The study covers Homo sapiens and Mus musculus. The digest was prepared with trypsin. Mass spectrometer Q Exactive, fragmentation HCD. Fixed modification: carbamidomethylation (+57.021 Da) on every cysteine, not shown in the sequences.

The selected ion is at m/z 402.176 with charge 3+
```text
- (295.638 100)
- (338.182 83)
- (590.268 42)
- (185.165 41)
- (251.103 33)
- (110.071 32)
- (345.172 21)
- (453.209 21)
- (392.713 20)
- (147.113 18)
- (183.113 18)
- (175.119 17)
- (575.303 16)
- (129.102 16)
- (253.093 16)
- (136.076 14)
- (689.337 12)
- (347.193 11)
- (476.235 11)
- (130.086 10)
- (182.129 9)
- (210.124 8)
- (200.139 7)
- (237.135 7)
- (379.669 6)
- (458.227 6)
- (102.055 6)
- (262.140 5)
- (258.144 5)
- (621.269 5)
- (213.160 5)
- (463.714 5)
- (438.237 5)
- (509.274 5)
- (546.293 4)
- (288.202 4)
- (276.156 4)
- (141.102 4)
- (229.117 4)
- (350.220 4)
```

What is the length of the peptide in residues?
10 residues in total.

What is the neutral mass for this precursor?
1203.506 Da, the result of (m/z minus 1.00728) times 3.

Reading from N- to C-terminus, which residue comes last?
Lysine (K)

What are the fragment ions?
m/z 147.11: y1 +K
m/z 262.14: y2 +D
m/z 621.27: y5 +TEE
m/z 379.67: y6++ +H
m/z 463.71: y8++ +PA
m/z 129.10: y1-H2O
m/z 130.09: y1-NH3
m/z 251.10: a2
m/z 102.06: E immonium
m/z 110.07: H immonium
m/z 136.08: Y immonium

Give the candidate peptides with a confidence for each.
DYPAHTEEDK, 99%

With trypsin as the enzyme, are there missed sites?
No missed sites.

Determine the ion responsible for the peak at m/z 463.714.
What appears at m/z 463.714 is y8++, namely the last 8 residues (PAHTEEDK), charge 2+.

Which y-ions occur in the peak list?
y1, y2, y5, y6 and y8.

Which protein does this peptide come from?
Regulator of microtubule dynamics protein 1 (RMDN1, Q96DB5, Homo sapiens), residues 288 to 297.